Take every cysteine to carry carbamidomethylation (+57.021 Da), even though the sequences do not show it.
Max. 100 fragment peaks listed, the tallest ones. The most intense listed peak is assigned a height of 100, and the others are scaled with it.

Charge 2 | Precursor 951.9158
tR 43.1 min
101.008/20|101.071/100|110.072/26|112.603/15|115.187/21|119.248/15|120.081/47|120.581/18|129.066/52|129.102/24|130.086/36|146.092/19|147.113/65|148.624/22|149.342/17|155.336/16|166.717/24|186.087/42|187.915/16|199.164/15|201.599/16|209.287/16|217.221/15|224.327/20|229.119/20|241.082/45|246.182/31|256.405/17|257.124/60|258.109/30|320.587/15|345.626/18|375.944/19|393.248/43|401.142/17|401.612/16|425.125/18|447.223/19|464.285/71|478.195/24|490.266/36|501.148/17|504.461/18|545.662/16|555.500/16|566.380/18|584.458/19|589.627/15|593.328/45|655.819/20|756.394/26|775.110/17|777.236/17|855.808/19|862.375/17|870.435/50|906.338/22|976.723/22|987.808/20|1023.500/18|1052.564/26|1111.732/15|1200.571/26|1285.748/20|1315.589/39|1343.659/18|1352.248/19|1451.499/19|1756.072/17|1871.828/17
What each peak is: y1 +K at 147.113 | y2 +V at 246.182 | y3 +F at 393.248 | y4 +A at 464.285 | y5 +E at 593.328 | y6 +Y at 756.394 | y7 +N at 870.435 | y10 +GCI at 1200.571 | y11 +N[+0.9840] at 1315.589 | b2 +AG at 129.066 | b3 +Q at 257.124 | y1-H2O at 129.102 | y1-NH3 at 130.086 | a2 at 101.071 | internal EAFV at 447.223 | internal NYEA at 478.195 | immonium F at 120.081
What it could be:
1. AGQEDSN[+0.9840]GCINYEAFVK [98%]
Modified residues: deamidation on N7 | Molecular formula: C80H119N21O31S | Mass error: +3.6 ppm | Explained intensity: 42% | Bonds covered: 11 of 16 | Stretches of unproven order: A1-G2, E4-S6, G8-I10

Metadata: The biological material was derived from Homo sapiens. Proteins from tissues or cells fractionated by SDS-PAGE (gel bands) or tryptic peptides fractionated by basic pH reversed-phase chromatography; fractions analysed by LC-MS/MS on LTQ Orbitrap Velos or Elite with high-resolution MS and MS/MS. Experimental condition: clinical group: histologically normal; time: adult; material: heart; extract: basic reversed-phase peptide fractionation; method: basic reversed-phase fractionation, LTQ Orbitrap Velos; fraction: 02. MS2 fragmentation method: HCD.